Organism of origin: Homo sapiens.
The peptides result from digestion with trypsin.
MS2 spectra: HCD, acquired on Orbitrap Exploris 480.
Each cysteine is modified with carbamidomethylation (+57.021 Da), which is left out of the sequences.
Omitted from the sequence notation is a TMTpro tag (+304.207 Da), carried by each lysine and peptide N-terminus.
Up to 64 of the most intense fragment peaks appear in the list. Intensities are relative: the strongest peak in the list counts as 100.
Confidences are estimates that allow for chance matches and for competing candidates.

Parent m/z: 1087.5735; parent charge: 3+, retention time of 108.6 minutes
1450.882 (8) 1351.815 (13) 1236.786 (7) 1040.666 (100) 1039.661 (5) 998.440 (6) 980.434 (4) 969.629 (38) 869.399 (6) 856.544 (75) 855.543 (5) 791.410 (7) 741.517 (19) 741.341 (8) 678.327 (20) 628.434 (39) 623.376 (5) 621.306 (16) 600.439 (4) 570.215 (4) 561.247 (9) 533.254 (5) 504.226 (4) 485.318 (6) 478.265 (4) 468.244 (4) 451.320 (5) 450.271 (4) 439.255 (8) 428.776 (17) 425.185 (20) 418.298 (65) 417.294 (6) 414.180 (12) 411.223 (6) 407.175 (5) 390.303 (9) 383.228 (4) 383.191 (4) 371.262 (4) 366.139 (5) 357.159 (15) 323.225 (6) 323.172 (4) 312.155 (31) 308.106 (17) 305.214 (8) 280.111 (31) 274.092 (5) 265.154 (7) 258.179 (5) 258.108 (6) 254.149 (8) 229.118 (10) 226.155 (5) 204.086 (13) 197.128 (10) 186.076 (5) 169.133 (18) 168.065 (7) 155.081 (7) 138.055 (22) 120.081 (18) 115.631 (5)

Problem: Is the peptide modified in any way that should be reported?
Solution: No, none.

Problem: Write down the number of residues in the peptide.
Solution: Residue count: 28.

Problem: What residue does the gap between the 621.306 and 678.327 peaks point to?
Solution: Subtraction gives 57.021, which matches the residue mass of glycine (G) (57.021).

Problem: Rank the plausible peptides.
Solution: LPIIDLAPVDVGGTDQEFGVEIGPVCFV (high)

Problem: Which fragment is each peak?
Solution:
- y2, 265.15
- y3, 425.19
- y5, 621.31
- y6, 678.33
- y7, 791.41
- b1, 418.30
- b3, 628.43
- b4, 741.52
- b5, 856.54
- b6, 969.63
- b7, 1040.67
- b9, 1236.79
- b10, 1351.82
- b11, 1450.88
- y3-H2O, 407.18
- a1, 390.30
- a3, 600.44
- int. GP, 155.08
- int. PV-CO, 169.13
- int. PV, 197.13
- int. ID, 229.12
- int. GPV, 254.15
- int. QE, 258.11
- int. CF-CO, 280.11
- int. CF, 308.11
- int. PVD, 312.16
- int. PVC, 357.16
- int. APVD, 383.19
- int. PVDV, 411.22
- int. GPVC, 414.18
- int. PIID, 439.26
- int. PVDVG, 468.24
- int. PVCF, 504.23
- int. PIIDLA, 623.38
- imm. F, 120.08
- whole tag, 305.21

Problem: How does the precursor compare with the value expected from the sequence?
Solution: Taking 1087.5743 as the calculated m/z, the error equals -0.7 ppm.

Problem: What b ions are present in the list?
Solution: b1, b3, b4, b5, b6, b7, b9, b10 and b11.

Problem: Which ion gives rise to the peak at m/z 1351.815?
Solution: At m/z 1351.815 the ion is b10, which denotes the first 10 residues (LPIIDLAPVD), charge 1+.